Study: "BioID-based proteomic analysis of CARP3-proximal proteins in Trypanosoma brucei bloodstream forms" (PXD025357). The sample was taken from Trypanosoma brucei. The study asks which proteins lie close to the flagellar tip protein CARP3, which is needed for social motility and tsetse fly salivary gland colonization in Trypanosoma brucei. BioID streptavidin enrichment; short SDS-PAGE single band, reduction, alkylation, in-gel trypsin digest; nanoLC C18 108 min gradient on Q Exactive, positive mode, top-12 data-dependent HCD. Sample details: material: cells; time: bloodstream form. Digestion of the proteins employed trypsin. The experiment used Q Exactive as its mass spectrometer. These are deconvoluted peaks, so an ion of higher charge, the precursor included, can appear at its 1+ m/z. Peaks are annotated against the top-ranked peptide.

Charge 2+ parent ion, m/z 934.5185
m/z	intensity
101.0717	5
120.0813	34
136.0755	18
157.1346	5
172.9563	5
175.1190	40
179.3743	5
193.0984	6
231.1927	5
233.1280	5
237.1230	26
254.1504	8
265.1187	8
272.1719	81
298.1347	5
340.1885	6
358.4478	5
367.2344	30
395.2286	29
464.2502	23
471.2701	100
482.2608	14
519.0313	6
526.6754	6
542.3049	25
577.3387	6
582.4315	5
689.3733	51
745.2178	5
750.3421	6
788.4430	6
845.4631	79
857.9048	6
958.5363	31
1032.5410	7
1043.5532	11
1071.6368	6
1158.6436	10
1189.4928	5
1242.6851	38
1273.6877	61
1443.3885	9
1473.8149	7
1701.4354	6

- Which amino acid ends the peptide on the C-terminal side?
  Arginine (R).

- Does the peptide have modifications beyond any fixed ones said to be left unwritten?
  Yes; cyclisation to pyroglutamate on the N-terminus.

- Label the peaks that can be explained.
  y1 +R at 175.1190, y4 +PAQ at 471.2701, y5 +A at 542.3049, y6 +F at 689.3733, y7 +V at 788.4430, y8 +G at 845.4631, y9 +L at 958.5363, y10 +L at 1071.6368, y12 +DS at 1273.6877, y14 +SL at 1473.8149, b4 at 395.2286, b5 +S at 482.2608, b2-H2O at 193.0984, b3-NH3 at 265.1187, b5-H2O at 464.2502, b6-H2O at 577.3387, a3 at 254.1504, a4 at 367.2344, imm. Q at 101.0717, imm. F at 120.0813

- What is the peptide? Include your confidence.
  [Gln->pyro-Glu]-QVAISLDSLLGVFAPAQR
Probability: 99%

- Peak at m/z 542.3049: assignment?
  Ion: y5. m/z: 542.3049. Corresponds to the last 5 residues (APAQR), charge 1+.

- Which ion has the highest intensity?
  m/z 471.2701 is identified as y4, representing the last 4 residues (PAQR), charge 1+.